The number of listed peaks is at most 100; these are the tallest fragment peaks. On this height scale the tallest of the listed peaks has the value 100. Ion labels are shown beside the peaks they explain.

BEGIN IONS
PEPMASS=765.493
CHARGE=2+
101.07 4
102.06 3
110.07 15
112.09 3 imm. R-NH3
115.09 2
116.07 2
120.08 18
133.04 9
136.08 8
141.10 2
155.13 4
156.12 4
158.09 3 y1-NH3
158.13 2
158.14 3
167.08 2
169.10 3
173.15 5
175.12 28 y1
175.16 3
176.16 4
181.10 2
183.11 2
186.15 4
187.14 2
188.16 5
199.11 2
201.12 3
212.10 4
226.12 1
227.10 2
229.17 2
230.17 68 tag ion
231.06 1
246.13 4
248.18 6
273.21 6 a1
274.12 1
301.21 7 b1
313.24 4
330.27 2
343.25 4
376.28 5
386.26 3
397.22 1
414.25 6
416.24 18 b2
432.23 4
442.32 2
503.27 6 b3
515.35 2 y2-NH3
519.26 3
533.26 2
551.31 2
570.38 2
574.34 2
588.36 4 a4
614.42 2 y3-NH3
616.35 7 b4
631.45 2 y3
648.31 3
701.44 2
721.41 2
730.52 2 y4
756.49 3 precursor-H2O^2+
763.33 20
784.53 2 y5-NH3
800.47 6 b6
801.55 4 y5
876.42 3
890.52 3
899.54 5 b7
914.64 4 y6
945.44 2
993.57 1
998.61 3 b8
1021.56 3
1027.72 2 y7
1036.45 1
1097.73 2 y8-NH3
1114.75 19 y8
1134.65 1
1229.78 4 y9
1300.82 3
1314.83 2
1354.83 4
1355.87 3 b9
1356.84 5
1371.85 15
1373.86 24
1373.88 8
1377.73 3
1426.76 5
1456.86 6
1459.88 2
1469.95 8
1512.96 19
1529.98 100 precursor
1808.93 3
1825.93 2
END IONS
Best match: [+229.1629]-ADSLLAVVK[+229.1629]R
Conf.: high
PTMs: a TMT 6/10/11-plex tag on the N-terminus and a TMT 6/10/11-plex tag on K9 | Formula: C63[13C]8H126N16[15N]2O18 | Observed mass: 1528.971 Da | Residues whose order the peaks leave open: none

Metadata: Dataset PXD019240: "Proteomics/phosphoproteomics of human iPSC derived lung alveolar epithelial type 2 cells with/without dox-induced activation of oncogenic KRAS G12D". The specimen is from Homo sapiens. Sample details: strain: iPSC line with NKX2-1 GFP and SFTPC tdTomato reporters; material: iPSC-derived alveolar epithelial type 2 cells; genotype: doxycycline-inducible KRAS G12D in AAVS1; extract: whole proteome; tmt mix: doxycycline vs vehicle. The digestion used trypsin. Run on Q Exactive HF-X. Peaks come from MaxQuant's processed lists, in which most multiply charged fragments are given as 1+.